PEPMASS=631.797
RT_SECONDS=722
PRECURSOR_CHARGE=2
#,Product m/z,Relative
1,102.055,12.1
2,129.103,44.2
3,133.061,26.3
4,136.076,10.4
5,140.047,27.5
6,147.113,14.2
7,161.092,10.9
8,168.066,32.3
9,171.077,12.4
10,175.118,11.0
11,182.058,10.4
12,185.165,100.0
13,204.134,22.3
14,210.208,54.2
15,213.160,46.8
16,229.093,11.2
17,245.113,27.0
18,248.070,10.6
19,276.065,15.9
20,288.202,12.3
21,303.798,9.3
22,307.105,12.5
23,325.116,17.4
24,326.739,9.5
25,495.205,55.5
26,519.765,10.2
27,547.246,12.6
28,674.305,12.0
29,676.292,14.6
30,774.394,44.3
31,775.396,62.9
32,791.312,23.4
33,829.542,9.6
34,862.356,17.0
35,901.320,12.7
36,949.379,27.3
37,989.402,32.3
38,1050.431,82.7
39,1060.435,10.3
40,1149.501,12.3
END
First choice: LVTSADENNDGK
Estimated confidence: 99%
Cleavages seen: 9 of 11; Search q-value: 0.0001; Observed mass: 1261.579 Da; Specificity: one end was not made by the enzyme; Residues the ladder does not order: N8-D10
Peak labels:
- 102.06: imm(E)
- 129.10: y1-H2O
- 147.11: y1
- 185.17: a2
- 204.13: y2
- 213.16: b2
- 547.25: y5
- 676.29: y6
- 791.31: y7
- 862.36: y8
- 949.38: y9
- 1050.43: y10
- 1149.50: y11

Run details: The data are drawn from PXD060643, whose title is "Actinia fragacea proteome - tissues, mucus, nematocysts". The sample analysed here came from Actinia fragacea. Sample details: extract: SDT buffer protein extract, trypsin digest. The protease here was trypsin. Precursors were fragmented using HCD; instrument: Q Exactive HF.